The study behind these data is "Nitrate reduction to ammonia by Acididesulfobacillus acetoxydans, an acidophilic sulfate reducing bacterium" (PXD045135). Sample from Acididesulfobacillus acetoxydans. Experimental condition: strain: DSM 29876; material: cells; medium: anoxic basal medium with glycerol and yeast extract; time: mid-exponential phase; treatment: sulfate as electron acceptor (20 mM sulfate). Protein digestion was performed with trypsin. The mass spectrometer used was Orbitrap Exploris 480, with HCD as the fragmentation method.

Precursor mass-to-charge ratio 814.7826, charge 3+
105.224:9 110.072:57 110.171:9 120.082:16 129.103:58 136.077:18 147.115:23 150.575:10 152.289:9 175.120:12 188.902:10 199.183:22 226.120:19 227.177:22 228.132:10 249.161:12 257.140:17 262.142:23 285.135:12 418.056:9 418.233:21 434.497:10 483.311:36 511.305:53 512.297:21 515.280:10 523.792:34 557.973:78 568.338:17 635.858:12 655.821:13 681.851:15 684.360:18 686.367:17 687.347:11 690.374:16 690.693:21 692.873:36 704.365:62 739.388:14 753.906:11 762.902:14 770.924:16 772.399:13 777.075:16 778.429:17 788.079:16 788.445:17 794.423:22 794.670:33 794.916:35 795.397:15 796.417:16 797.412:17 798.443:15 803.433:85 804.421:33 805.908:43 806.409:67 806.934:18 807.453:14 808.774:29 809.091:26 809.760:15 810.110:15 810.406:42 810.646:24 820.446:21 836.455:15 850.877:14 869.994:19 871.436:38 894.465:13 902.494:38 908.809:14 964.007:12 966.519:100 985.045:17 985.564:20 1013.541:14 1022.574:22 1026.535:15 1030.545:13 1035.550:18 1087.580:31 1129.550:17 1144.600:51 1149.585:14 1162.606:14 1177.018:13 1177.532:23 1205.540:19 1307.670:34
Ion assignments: 966.519 y19++ | 803.433 y8 | 704.365 y7 | 129.103 y1-H2O | 110.072 H immonium | 511.305 b4 | 1144.600 y12 | 902.494 y9 | 483.311 a4 | 794.916 y16-NH3++ | 1307.670 y13 | 1087.580 y11 | 808.774 p-H2O+++ | 809.091 p-NH3+++ | 262.142 y2 | 147.115 y1 | 227.177 b2 | 199.183 a2 | 1022.574 b9 | 794.423 y16-H2O++ | 418.233 y4 | 820.446 b15++ | 226.120 int PQ | 869.994 b16++ | 136.077 Y immonium | 257.140 int FH-CO | 568.338 b10++ | 770.924 b14++ | 120.082 F immonium | 690.374 y20+++ | 1026.535 y20-NH3++ | 739.388 y21+++ | 1013.541 y10-NH3 | 1030.545 y10 | 285.135 int FH | 687.347 y7-NH3
Top hit: LLFHPQTGKLYGGQVVGQTGVDK 0.99
Precursor mass error: +7.9 ppm
Share of listed intensity explained: 50%
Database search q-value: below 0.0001